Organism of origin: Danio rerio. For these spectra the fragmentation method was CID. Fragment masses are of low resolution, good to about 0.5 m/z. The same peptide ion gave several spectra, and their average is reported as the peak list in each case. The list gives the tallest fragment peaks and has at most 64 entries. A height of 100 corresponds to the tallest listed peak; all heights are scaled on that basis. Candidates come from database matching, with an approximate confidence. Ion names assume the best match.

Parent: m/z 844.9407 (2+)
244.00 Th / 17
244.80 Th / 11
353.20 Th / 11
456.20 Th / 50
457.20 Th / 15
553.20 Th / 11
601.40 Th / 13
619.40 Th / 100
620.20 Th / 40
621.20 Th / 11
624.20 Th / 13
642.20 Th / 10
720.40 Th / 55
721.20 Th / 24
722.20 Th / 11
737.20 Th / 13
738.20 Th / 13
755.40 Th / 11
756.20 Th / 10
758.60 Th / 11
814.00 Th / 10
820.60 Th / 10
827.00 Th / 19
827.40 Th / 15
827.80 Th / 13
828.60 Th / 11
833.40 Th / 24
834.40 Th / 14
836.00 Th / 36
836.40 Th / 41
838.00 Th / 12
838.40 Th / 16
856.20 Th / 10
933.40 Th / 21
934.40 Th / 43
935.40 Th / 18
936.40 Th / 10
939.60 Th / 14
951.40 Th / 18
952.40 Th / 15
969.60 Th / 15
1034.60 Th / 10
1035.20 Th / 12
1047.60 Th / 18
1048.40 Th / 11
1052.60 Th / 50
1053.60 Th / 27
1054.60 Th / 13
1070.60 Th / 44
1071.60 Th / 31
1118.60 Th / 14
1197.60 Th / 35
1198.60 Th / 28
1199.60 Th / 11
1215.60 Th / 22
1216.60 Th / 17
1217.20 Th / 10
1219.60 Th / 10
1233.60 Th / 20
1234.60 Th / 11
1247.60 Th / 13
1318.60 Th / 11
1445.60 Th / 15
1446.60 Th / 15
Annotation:
244.00,y2+ +PK
456.20,y4+ +PD
619.40,y5+ +Y
720.40,y6+ +T
833.40,y7+ +L
934.40,y8+ +T
1047.60,y9+ +L
1118.60,y10+ +A
1247.60,y11+ +E
1318.60,y12+ +A
642.20,b6+
755.40,b7+ +L
969.60,b9+ +TL
1070.60,b10+ +T
1233.60,b11+ +Y
1445.60,b13+ +PD
353.20,b3-H2O+
553.20,b5-H2O+
838.40,b8-H2O+
951.40,b9-H2O+
1052.60,b10-H2O+
1215.60,b11-H2O+
624.20,b6-H2O+ or y11++
836.00,p-H2O++
457.20,y4+ M+1
834.40,y7+ M+1
935.40,y8+ M+1
1048.40,y9+ M+1
1053.60,b10-H2O+ M+1
1071.60,b10+ M+1
1234.60,b11+ M+1
1446.60,b13+ M+1
Possible identities: {"EQIAEALTLTYPDPK": "almost certain, 99%"}
Chemical formula: C76H121N17O26 | Calculated monoisotopic mass: 1687.8669 Da | Bond coverage: 10 of 14 | Order not fixed by the main ion series: E1-I3, P12-D13, P14-K15